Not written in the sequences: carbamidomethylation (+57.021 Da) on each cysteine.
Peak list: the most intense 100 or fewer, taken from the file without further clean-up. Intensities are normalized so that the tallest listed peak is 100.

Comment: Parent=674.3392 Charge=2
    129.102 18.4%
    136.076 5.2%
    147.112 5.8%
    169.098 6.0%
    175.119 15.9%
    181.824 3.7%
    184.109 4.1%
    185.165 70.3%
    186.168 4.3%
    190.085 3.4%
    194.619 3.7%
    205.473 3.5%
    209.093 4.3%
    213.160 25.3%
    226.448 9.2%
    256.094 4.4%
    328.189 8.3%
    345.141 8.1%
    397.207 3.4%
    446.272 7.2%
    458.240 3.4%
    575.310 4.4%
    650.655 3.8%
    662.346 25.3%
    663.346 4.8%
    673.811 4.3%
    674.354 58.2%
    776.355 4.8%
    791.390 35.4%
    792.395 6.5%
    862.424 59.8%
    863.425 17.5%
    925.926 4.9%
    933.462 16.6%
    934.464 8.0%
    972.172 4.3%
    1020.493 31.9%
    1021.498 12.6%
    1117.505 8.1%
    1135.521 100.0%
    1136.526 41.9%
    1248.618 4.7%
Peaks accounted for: 175.119 is y1, 446.272 is y4, 575.310 is y5, 662.346 is y6, 791.390 is y7, 862.424 is y8, 933.462 is y9, 1020.493 is y10, 1135.521 is y11, 1248.618 is y12, 213.160 is b2, 328.189 is b3, 1117.505 is y11-H2O, 397.207 is b4-H2O, 185.165 is a2, 345.141 is internal DSAA, 186.168 is a2 M+1, 663.346 is y6 M+1, 792.395 is y7 M+1, 863.425 is y8 M+1, 934.464 is y9 M+1, 1021.498 is y10 M+1, 1136.526 is y11 M+1
Assignment: VIDSAAESESLAR
Posterior probability: 99%
PTMs: none
Elemental formula: C55H94N16O23
Monoisotopic mass: 1346.6678 Da
Explained intensity: 77%
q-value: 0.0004
Measured neutral mass: 1346.664 Da
Specificity: one end was not made by the enzyme

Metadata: Experimental condition: organism: Mycobacterium smegmatis; material: cell lysate immunoprecipitate; treatment: anti-FLAG pull-down; time: 12 h growth. Digested with trypsin. Peptides were fragmented with HCD and the spectra were recorded on orbitrap.